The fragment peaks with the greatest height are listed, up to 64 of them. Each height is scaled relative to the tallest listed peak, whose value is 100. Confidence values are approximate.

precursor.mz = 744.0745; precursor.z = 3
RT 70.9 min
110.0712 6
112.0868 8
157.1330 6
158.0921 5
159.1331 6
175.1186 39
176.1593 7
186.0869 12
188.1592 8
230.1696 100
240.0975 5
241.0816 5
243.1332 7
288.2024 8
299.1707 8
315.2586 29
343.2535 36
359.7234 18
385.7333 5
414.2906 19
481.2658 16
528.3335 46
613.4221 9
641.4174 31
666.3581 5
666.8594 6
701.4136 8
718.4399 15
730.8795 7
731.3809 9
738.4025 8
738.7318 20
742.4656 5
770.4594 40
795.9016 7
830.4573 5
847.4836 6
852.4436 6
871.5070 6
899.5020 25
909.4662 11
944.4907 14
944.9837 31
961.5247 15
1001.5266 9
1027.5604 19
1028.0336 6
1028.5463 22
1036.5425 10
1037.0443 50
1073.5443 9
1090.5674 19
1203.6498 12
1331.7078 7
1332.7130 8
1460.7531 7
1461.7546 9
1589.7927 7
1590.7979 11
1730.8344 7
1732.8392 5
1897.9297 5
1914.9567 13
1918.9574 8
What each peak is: 175.1186 y1 +R; 718.4399 y4 +GK[+229.1629]E; 359.7234 y4 2+; 847.4836 y5 +E; 961.5247 y6 +N; 481.2658 y6 2+; 1090.5674 y7 +E; 1203.6498 y8 +L; 1331.7078 y9 +Q; 666.3581 y9 2+; 1460.7531 y10 +E; 730.8795 y10 2+; 1589.7927 y11 +E; 944.4907 y14 2+ +ANL; 343.2535 b1 +[+229.1629]-I; 414.2906 b2 +A; 528.3335 b3 +N; 641.4174 b4 +L; 770.4594 b5 +E; 899.5020 b6 +E; 1027.5604 b7 +Q; 1028.5463 b14 2+; 158.0921 y1-NH3; 701.4136 y4-NH3; 830.4573 y5-NH3; 1073.5443 y7-NH3; 315.2586 a1; 613.4221 a4; 742.4656 a5; 871.5070 a6; 738.4025 precursor-NH3 3+; 186.0869 int AN; 243.1332 int LE; 299.1707 int ANL; 112.0868 imm(R-NH3); 230.1696 cleaved tag; 666.8594 y9 2+ iso1; 731.3809 y10 2+ iso1; 1332.7130 y9 iso1; 1461.7546 y10 iso1; 1590.7979 y11 iso1
First choice: [+229.1629]-IANLEEQLENEGK[+229.1629]ER
Probability correct: 0.99
Modifications: a TMT 6/10/11-plex tag on the N-terminus and a TMT 6/10/11-plex tag on K13
Mass error: +0.4 ppm
Intensity explained: 74%
Cleavages seen: 12 of 14
Source protein: Myosin heavy chain, non-muscle (zip, Q99323)
Species: Drosophila melanogaster
Measured neutral mass: 2229.202 Da
Order not shown by the fragments: G12-E14

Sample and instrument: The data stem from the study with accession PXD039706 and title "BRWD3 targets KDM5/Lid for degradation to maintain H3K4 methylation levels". Sample: Drosophila melanogaster. Recorded for this sample: material: embryos; time: 18-24 h after egg laying; extract: anti-HA immunoprecipitation; mixed conditions: BRWD3-HA IP and Oregon-R control IP, 3 replicates each. The enzyme used for digestion was trypsin. Setup: Orbitrap Fusion, HCD.